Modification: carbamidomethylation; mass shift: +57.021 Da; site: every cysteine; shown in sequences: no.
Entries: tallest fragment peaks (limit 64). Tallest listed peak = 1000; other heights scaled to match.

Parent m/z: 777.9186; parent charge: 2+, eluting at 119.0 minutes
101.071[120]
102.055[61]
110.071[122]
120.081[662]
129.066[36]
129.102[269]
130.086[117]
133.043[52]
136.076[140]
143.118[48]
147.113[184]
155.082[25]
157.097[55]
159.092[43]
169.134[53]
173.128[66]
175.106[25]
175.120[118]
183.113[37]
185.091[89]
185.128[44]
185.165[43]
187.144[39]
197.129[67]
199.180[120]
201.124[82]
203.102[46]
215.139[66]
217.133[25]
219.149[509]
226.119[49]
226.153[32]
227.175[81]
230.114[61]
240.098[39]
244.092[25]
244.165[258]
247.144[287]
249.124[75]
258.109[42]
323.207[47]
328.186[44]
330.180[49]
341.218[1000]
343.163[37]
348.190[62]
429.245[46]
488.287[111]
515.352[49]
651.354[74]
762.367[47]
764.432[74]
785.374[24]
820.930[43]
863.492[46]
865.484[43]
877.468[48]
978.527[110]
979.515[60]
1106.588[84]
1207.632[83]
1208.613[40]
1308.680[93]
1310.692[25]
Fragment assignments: 147.113 -> y1+ +K; 244.165 -> y2+ +P; 341.218 -> y3+ +P; 488.287 -> y4+ +F; 651.354 -> y5+ +Y; 764.432 -> y6+ +I; 978.527 -> y8+ +DV; 1106.588 -> y9+ +Q; 1207.632 -> y10+ +T; 1308.680 -> y11+ +T; 247.144 -> b2+ +VF; 348.190 -> b3+ +T; 129.102 -> y1-H2O+; 130.086 -> y1-NH3+; 226.153 -> y2-H2O+; 323.207 -> y3-H2O+; 330.180 -> b3-H2O+; 219.149 -> a2+; 175.106 -> TT-CO internal; 185.091 -> TT-H2O internal; 203.102 -> TT internal; 230.114 -> TQ internal; 244.092 -> QD internal; 249.124 -> FT internal; 328.186 -> DVI internal; 343.163 -> QDV internal; 101.071 -> Q immonium; 120.081 -> F immonium; 136.076 -> Y immonium
Candidates, best first:
1. VFTTQDVIYFPPK (0.99)
Modifications: none
Error: +6.2 ppm
Source protein: Leptin receptor (LEPR, P48357)
Location: 327-339
Observed mass: 1553.823 Da
Residues whose order the peaks leave open: V1-F2, D6-V7

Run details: Sample species: Homo sapiens. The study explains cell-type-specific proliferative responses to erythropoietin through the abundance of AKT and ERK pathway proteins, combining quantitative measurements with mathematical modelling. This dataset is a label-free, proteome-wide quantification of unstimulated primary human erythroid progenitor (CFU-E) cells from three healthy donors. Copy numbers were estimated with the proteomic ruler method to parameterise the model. Conditions of this sample: strain: primary erythroid progenitor (CFU-E) cells; material: whole cell lysate; clinical group: healthy donor; treatment: unstimulated, growth factor deprived; method: label-free LC-MS/MS, Q Exactive. Protein cleavage by trypsin. How were the ions fragmented? By HCD.